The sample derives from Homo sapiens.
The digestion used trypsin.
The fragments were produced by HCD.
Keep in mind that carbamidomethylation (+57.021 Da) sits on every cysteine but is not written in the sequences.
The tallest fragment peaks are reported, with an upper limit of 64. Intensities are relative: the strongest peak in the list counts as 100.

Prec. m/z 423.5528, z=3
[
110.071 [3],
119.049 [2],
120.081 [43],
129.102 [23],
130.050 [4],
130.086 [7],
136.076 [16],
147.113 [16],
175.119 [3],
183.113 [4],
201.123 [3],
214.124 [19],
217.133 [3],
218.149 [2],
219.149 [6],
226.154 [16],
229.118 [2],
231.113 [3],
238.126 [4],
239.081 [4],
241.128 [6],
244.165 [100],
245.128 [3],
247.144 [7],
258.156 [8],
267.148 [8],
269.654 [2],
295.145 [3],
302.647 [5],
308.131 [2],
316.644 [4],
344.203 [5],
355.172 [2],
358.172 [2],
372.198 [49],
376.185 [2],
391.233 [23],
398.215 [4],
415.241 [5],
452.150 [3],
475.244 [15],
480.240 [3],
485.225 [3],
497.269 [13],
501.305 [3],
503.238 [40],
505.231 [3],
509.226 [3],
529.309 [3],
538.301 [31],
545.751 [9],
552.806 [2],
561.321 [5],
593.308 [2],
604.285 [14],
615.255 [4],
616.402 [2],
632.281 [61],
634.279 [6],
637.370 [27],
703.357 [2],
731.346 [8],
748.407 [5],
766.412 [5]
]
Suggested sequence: TRNMEVFFPK
Confidence: 0.99
Runners-up: none
Modified residues: none
Formula: C58H89N15O15S
Monoisotopic mass: 1267.6383 Da
Intensity explained: 80%
Cleavages seen: 8 of 9
Species: Homo sapiens
Order not fixed by the main ion series: T1-R2
Interpreted peaks: y2 (244.165), b5 (632.281), b3 (372.198), F immonium (120.081), b4 (503.238), y4 (538.301), y5 (637.370), y1-H2O (129.102), y3 (391.233), y2-H2O (226.154), y1 (147.113), a4 (475.244), a5 (604.285), b2 (258.156), int(FF-CO) (267.148), b6 (731.346), y1-NH3 (130.086), int(VF) (247.144), b2-NH3 (241.128), int(VF-CO) (219.149), a3 (344.203), y6-H2O (748.407), y6 (766.412), b5++ (316.644), b5-NH3 (615.255), int(FF) (295.145), int(FP-CO) (217.133), int(EV-CO) (201.123), b4-H2O (485.225), int(FP) (245.128), b3-NH3 (355.172), a6 (703.357), int(EVF) (376.185), int(EV) (229.118), y4++ (269.654), b5-NH3++ (308.131)